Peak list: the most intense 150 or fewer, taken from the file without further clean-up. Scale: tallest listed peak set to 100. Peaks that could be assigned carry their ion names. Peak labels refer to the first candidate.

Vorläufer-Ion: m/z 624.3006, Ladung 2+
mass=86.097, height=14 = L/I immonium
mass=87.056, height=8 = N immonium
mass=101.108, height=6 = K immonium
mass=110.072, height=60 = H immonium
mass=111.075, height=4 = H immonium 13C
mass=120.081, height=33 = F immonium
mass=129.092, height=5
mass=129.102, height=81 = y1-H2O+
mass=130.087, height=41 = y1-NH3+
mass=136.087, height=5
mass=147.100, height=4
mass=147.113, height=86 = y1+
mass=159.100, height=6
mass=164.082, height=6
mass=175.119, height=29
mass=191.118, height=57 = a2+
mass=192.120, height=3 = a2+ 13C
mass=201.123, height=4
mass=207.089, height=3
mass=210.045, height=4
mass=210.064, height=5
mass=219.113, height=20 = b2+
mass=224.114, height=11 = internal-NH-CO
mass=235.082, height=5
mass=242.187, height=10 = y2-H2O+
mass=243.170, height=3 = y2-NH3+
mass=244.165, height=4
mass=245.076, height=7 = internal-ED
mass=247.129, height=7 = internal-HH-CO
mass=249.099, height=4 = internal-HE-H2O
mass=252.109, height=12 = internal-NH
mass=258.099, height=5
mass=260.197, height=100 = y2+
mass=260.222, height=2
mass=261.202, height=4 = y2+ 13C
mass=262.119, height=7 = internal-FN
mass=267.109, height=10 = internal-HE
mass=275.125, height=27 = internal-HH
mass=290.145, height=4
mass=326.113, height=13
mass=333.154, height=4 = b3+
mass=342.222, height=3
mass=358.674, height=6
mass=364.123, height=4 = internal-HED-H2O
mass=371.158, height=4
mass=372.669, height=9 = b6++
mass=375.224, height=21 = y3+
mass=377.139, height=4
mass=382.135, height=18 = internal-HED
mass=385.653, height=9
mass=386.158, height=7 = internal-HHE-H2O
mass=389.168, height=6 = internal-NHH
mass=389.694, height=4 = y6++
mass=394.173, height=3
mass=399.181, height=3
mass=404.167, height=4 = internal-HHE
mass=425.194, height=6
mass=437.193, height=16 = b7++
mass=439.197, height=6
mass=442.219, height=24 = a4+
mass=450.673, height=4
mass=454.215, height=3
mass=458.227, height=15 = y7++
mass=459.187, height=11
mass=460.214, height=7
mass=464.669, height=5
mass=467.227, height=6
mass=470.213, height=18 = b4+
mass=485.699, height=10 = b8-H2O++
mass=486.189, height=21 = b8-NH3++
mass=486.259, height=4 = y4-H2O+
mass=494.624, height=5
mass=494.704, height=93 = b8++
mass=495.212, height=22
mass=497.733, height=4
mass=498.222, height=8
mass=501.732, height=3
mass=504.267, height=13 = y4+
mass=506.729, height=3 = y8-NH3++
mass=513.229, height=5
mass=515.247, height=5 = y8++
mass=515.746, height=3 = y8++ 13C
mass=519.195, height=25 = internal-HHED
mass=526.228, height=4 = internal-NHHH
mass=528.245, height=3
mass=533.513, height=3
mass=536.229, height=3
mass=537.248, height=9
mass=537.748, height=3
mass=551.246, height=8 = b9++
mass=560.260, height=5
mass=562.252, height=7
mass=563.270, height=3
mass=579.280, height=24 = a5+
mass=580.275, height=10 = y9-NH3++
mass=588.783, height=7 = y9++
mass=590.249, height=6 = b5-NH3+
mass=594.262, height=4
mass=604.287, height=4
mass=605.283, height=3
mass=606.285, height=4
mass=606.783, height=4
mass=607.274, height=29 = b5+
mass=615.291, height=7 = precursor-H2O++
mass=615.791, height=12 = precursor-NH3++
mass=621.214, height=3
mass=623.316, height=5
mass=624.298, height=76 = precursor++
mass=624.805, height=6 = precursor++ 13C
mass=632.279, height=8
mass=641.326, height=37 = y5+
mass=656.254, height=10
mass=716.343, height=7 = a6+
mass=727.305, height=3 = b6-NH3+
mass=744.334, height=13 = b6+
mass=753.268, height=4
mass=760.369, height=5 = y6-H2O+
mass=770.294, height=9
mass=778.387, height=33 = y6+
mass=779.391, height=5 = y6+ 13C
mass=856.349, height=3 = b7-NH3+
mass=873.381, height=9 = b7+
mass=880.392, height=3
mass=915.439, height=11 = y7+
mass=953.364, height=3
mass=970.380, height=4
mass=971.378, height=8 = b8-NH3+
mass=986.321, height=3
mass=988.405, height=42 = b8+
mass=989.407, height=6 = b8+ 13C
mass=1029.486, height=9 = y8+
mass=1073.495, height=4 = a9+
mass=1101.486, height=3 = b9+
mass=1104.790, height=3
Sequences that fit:
1. AFNHHHEDLK	99%
Formula: C55H78N18O16
Calculated mass: 1246.5843 Da
Precursor error: +1.9 ppm
Bonds covered: 9 of 9
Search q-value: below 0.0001
Order taken from the database: none

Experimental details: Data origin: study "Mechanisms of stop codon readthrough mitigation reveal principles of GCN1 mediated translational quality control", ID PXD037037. Organisms in this study: Caenorhabditis elegans and Homo sapiens. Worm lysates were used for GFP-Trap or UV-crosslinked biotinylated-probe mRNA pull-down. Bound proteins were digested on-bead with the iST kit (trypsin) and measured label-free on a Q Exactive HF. Peptides were produced with trypsin as the protease. Acquisition: HCD on Q Exactive HF.